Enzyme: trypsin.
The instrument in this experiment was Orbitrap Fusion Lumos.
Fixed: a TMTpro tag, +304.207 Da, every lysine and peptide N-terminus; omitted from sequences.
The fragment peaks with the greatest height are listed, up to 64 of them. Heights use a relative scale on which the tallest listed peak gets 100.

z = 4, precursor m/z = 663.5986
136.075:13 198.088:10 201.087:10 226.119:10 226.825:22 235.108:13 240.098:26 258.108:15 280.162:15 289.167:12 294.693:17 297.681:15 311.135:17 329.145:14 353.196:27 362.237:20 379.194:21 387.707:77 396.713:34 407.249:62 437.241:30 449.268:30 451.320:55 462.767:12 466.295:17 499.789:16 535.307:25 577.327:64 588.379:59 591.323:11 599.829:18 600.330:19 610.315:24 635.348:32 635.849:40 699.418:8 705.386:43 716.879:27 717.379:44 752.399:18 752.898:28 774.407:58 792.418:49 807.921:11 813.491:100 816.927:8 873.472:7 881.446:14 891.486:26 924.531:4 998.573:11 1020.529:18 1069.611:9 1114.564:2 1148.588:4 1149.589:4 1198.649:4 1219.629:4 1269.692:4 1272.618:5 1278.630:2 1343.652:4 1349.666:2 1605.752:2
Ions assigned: 136.075 [immonium Y] | 201.087 [int(AE)] | 226.119 [int(QP)] | 235.108 [int(AY)] | 240.098 [int(EQ-H2O)] | 258.108 [int(EQ)] | 294.693 [y(2)++] | 311.135 [int(EQA-H2O)] | 329.145 [int(EQA)] | 362.237 [b(1)] | 407.249 [y(4)++] | 449.268 [b(2)] | 451.320 [y(1)] | 462.767 [y(5)-NH3++] | 499.789 [y(6)++] | 535.307 [y(7)++] | 577.327 [b(3)] | 588.379 [y(2)] | 599.829 [y(8)++] | 600.330 [y(8)++ isotope] | 635.348 [y(9)++] | 635.849 [y(9)++ isotope] | 699.418 [y(3)-NH3] | 705.386 [b(4)] | 716.879 [y(10)++] | 717.379 [y(10)++ isotope] | 752.399 [y(11)++] | 752.898 [y(11)++ isotope] | 774.407 [b(5)-H2O] | 792.418 [b(5)] | 807.921 [y(12)-NH3++] | 813.491 [y(4)] | 873.472 [b(6)-H2O] | 891.486 [b(6)] | 924.531 [y(5)-NH3] | 998.573 [y(6)] | 1020.529 [b(7)] | 1069.611 [y(7)] | 1148.588 [b(8)] | 1149.589 [b(8) isotope] | 1198.649 [y(8)] | 1219.629 [b(9)] | 1269.692 [y(9)]
Candidate peptides:
- GSQQSVEQAYAEAGQPQHK, 0.99
Modifications: only the fixed ones
Calculated monoisotopic mass: 2650.3596 Da
Mass error: +2.1 ppm
Explained intensity: 75%
Residues whose order the peaks leave open: G14-Q15, P16-Q17